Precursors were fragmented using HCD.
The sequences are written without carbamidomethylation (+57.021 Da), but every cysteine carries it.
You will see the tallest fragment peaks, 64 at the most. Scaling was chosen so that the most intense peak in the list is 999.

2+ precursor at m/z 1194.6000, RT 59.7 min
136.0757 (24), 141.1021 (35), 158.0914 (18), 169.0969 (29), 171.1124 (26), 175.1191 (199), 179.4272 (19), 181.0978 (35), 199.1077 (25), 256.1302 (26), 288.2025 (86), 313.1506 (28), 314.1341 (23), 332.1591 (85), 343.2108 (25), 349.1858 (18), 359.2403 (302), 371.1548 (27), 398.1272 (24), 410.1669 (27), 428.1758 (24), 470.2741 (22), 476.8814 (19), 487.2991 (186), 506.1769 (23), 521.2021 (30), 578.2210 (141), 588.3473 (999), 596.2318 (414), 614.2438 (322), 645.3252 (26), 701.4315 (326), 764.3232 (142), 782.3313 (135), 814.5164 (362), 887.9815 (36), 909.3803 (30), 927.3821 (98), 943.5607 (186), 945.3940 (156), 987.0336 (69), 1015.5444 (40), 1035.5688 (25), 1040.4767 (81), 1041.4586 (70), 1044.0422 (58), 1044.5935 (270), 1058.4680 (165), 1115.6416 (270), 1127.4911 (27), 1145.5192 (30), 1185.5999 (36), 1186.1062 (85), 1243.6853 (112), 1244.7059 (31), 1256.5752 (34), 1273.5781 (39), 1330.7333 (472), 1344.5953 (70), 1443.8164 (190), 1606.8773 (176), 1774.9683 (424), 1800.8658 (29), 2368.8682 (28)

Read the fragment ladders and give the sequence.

The precursor, m/z 1194.6000 with charge state 2+, has neutral mass 2387.185 Da.

y fragments, read from the C-terminus, starting with one water and one proton (19.018):
y1 175.1191: +156.1013 = R
y2 288.2025: +113.0834 = L/I
y3 359.2403: +71.0378 = A
y4 487.2991: +128.0588 = Q
y5 588.3473: +101.0482 = T
y6 701.4315: +113.0842 = L/I
y7 814.5164: +113.0849 = L/I
y8 943.5607: +129.0443 = E
y9 1044.5935: +101.0328 = T
y10 1115.6416: +71.0481 = A
y11 1243.6853: +128.0437 = Q
y12 1330.7333: +87.0480 = S
y13 1443.8164: +113.0831 = L/I
y14 1606.8773: +163.0609 = Y
y16 1774.9683: +168.0910 = possibly A + P (order not shown)
How far from the last y ion to MH+? 613.22 = a gap, not read here

b-ion series, N-terminus onward, starting at 1.007 (a proton):
b 614.2438: +613.2365 = a gap, not read here
b 782.3313: +168.0875 = possibly A + P (order not shown)
b 945.3940: +163.0627 = Y
b 1058.4680: +113.0740 = L/I
b 1145.5192: +87.0512 = S
b 1273.5781: +128.0589 = Q
b 1344.5953: +71.0172 = A
b 1800.8658: +456.2705 = a gap, not read here

That gives (613.2365 Da)(168.0875 Da)YLSQATELLTQALR; these steps do not settle the rest. Leu and Ile weigh the same, so both are written L.

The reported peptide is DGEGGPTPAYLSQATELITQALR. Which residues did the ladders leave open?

613.2365 Da is DGEGGPT, whose residues add up to 613.234.
168.0875 Da is PA, whose residues add up to 168.090.
The whole peptide comes to 2387.197 Da, against 2387.185 measured.

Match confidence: 0.90
Interpreted peaks: imm. Y at 136.0757, int. PA-CO at 141.1021, y1-NH3 at 158.0914, int. PA at 169.0969, int. PT-CO at 171.1124, y1 at 175.1191, int. PT-H2O at 181.0978, int. PT at 199.1077, int. GPT at 256.1302, y2 at 288.2025, int. GGPT at 313.1506, int. PAY at 332.1591, y3 at 359.2403, b5-H2O at 398.1272, y4-NH3 at 470.2741, y4 at 487.2991, y5 at 588.3473, b7-H2O at 596.2318, b7 at 614.2438, y6 at 701.4315, b9-H2O at 764.3232, b9 at 782.3313, y7 at 814.5164, y16++ at 887.9815, b10-H2O at 927.3821, y8 at 943.5607, b10 at 945.3940, y18++ at 987.0336, y19++ at 1015.5444, b11-H2O at 1040.4767, y9 at 1044.5935, b11 at 1058.4680, y10 at 1115.6416, b12-H2O at 1127.4911, b12 at 1145.5192, p-H2O++ at 1185.5999, p-NH3++ at 1186.1062, y11 at 1243.6853, b13 at 1273.5781, y12 at 1330.7333, b14 at 1344.5953, y13 at 1443.8164, y14 at 1606.8773, y16 at 1774.9683, b18 at 1800.8658